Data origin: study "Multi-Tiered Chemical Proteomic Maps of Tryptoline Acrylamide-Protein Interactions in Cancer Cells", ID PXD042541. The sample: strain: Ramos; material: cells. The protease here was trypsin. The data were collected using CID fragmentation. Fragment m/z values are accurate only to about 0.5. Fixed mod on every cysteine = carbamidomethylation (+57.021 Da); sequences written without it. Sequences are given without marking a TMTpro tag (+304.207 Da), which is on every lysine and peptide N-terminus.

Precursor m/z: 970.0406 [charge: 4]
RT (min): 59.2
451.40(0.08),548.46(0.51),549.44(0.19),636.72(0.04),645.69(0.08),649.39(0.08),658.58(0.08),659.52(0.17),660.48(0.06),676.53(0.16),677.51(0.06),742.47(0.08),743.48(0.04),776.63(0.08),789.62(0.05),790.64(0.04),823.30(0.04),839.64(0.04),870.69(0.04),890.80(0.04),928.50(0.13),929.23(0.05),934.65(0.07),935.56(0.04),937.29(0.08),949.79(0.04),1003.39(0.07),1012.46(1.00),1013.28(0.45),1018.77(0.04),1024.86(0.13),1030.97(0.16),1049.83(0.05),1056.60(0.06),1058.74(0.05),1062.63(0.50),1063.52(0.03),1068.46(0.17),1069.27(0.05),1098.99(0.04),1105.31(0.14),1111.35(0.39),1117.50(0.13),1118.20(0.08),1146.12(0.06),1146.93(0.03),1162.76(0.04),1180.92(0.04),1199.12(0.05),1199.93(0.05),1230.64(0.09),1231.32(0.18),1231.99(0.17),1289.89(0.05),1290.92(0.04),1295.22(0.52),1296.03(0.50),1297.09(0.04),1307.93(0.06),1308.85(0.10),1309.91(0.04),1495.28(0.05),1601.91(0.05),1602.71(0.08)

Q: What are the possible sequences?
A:
#1 QTDPSTPQQESSKPLGGIQPSSQTIQPK (confident, 99%)

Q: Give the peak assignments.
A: y1 at 451.40, y2 at 548.46, y2 isotope at 549.44, y9++ at 645.69, b3 at 649.39, y3-H2O at 658.58, y3-NH3 at 659.52, y3-NH3 isotope at 660.48, y3 at 676.53, y3 isotope at 677.51, y4 at 789.62, y14-H2O++ at 870.69, y5 at 890.80, y15++ at 928.50, b6 at 934.65, b6 isotope at 935.56, y21+++ at 949.79, b13++ at 1012.46, y6 at 1018.77, b15++ at 1117.50, b18++ at 1230.64, y9 at 1289.89, y9 isotope at 1290.92